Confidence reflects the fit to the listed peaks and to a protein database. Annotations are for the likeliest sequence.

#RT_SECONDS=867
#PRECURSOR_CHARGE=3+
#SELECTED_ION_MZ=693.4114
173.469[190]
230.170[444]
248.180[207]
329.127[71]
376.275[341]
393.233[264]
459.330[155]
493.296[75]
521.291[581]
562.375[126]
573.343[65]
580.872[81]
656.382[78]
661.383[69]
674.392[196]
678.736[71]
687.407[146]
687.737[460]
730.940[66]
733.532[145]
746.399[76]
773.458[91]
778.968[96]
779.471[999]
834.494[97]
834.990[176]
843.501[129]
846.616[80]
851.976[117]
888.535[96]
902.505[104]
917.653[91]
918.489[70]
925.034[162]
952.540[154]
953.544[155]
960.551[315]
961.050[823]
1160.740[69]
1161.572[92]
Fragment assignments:
779.471: y10^2
521.291: b2
687.737: precursor-NH3^3
230.170: intact tag
376.275: y1
393.233: b1
834.990: y11-NH3^2
459.330: y4^2
687.407: precursor-H2O^3
733.532: y2
843.501: y11^2
851.976: b11^2
834.494: y11-H2O^2
1161.572: b8
917.653: y4
580.872: y6^2
846.616: y3
746.399: b4
493.296: a2
918.489: b6
1160.740: y6
730.940: y9^2
Leading candidate: [TMT6plex]-YQPQTANEAIK[TMT6plex]K[TMT6plex], 0.99
Elemental formula: C85[13C]12H159N20[15N]3O26
Precursor error: -0.8 ppm
Protein: C2H2-type domain-containing protein (CTHT_0053900, G0SBK5)
Protein positions: 412-423
Species: Chaetomium thermophilum
Order taken from the database: T5-A6, N7-E8

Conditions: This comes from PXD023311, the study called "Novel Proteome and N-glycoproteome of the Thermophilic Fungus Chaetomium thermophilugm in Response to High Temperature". Source species: Thermochaetoides thermophila. Sample details: strain: CGMCC 3.17990; material: mycelium; medium: CCM medium; time: 3 days growth; temperature: 30, 50 and 55 °C mixed in one TMT set; fraction: 11. Proteins were subjected to digestion with trypsin. MS/MS on Q Exactive Plus, fragmentation by HCD.